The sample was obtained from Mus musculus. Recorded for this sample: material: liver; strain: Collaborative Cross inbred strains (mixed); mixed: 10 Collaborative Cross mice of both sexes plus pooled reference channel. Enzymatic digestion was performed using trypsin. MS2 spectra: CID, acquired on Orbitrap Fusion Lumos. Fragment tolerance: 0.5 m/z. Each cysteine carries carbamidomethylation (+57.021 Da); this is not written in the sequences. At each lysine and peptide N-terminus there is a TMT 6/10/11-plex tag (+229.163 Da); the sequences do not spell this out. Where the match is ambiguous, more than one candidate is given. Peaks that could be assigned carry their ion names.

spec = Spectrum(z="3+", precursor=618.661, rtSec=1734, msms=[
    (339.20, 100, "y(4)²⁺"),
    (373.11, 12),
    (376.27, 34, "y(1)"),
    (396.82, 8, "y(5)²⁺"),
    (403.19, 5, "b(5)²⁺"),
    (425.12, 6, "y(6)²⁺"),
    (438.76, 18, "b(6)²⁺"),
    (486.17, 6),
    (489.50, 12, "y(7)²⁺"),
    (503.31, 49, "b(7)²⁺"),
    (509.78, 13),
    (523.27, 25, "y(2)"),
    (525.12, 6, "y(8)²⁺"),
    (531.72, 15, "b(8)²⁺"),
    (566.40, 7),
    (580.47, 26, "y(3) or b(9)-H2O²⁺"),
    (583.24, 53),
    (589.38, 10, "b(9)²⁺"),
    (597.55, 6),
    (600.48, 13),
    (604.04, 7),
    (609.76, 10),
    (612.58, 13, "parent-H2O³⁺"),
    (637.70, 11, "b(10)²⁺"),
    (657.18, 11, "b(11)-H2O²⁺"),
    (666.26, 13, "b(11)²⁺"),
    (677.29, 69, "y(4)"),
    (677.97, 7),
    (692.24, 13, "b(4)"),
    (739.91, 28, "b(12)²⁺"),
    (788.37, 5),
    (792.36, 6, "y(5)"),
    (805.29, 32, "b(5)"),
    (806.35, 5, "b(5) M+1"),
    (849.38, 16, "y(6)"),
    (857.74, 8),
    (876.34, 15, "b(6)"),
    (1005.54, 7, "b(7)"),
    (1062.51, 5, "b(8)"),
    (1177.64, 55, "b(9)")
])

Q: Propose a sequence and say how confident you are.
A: TM[+15.9949]DVIAEGDPGFK (99%)